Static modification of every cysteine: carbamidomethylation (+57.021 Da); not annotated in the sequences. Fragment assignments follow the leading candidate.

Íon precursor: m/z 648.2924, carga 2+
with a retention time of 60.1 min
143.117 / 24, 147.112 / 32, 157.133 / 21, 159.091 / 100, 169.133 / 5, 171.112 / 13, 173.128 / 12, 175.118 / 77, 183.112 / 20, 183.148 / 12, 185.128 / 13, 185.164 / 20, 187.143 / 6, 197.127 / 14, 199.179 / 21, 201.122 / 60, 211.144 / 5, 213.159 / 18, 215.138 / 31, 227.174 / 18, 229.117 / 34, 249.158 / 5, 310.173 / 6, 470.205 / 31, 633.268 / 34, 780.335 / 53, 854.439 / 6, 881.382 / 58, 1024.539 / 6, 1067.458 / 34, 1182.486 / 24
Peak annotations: y1+ +K (147.112); y2+ +Y (310.173); y3+ +C (470.205); y4+ +Y (633.268); y5+ +F (780.335); y6+ +T (881.382); y7+ +W (1067.458); y8+ +D (1182.486); b2+ +ID (229.117); a2+ (201.122); imm(W) (159.091)
Possible identities:
1. IDWTFYCYK | 0.99
Precursor error: +0.8 ppm; Share of listed intensity explained: 57%; Cleavages seen: 8 of 8; Observed mass: 1294.570 Da; Residues the ladder does not order: none

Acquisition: Digestion of the proteins employed trypsin. The measurements were made on Q Exactive HF.